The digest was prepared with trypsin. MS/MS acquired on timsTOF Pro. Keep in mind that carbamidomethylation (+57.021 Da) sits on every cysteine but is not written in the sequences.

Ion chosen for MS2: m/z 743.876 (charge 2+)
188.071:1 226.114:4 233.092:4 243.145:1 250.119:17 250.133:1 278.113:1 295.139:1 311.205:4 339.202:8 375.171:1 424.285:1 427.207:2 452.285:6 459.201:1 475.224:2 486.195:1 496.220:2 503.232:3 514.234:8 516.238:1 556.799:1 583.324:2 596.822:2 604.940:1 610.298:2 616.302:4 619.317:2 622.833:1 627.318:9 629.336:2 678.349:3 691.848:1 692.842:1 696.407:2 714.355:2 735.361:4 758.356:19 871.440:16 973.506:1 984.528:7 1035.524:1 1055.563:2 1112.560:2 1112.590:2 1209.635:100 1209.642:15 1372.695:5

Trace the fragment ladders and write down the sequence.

Neutral precursor mass: 1485.737 Da, from m/z 743.876 at charge 2+.

y-ion ladder, read starting at the C-terminus, from H2O plus a proton (19.018):
y 427.207: +408.189 = a stretch of undetermined residues
y 514.234: +87.027 = S
y 627.318: +113.084 = L/I
y 758.356: +131.038 = M
y 871.440: +113.084 = L/I
y 984.528: +113.088 = L/I
y 1055.563: +71.035 = A
y 1112.590: +57.027 = G
y 1209.642: +97.052 = P
y 1372.695: +163.053 = Y
End of the y ladder to MH+: 114.05 = N

b series, read from the N-terminus, starting from a proton (1.007):
b2 278.113: +277.106 = a gap consistent with N + Y
b3 375.171: +97.058 = P
b 503.232: +128.061 = a gap consistent with Q, or A + G
b 616.302: +113.070 = L/I
b 973.506: +357.204 = a stretch of undetermined residues

Sequence with mass gaps: NYPGALLMLS<408.189>. L is written for L/I.

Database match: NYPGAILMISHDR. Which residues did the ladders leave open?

The gap of 408.189 is HDR, calculated 408.187.
The whole peptide comes to 1485.740 Da, against 1485.737 measured.

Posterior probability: 99%
Peak identities: 250.119 a2 | 278.113 b2 | 339.202 internal-PGAI | 375.171 b3 | 427.207 y3 | 452.285 internal-PGAIL | 486.195 b5-NH3 | 496.220 y4-H2O | 503.232 b5 | 514.234 y4 | 556.799 y10^2+ | 583.324 internal-PGAILM | 596.822 y11-NH3^2+ | 610.298 y5-NH3 | 616.302 b6 | 627.318 y5 | 678.349 y12-NH3^2+ | 735.361 precursor-NH3^2+ | 758.356 y6 | 871.440 y7 | 973.506 b9 | 984.528 y8 | 1055.563 y9 | 1112.590 y10 | 1209.642 y11 | 1372.695 y12